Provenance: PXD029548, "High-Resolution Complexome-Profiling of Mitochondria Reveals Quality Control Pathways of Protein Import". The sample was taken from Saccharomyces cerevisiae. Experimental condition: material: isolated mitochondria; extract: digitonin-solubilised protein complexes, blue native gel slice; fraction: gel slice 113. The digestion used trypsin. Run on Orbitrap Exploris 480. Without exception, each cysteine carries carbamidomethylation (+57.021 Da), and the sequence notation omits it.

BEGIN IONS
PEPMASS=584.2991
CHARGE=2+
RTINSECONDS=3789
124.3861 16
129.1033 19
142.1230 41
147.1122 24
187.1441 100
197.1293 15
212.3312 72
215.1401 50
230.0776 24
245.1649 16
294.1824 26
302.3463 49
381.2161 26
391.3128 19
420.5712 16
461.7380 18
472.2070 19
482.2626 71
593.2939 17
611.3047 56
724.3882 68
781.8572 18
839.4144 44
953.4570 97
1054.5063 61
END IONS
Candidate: LTNDLETSFK
Conf.: firm
Mods: none
Elemental formula: C51H82N12O19
Calculated monoisotopic mass: 1166.5819 Da
Precursor error: +1.5 ppm
Bonds covered: 9 of 9
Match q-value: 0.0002
Protein: DNA-directed RNA polymerase, mitochondrial (RPO41, P13433)
Species: Saccharomyces cerevisiae
Precursor neutral mass: 1166.584 Da
Residues whose order the peaks leave open: none
Labelled peaks: y1-H2O = 129.1033; y1 = 147.1122; a2 = 187.1441; b2-H2O = 197.1293; b2 = 215.1401; internal-ND = 230.0776; y2 = 294.1824; y3 = 381.2161; internal-NDLE = 472.2070; y4 = 482.2626; y5-H2O = 593.2939; y5 = 611.3047; y6 = 724.3882; y7 = 839.4144; y8 = 953.4570; y9 = 1054.5063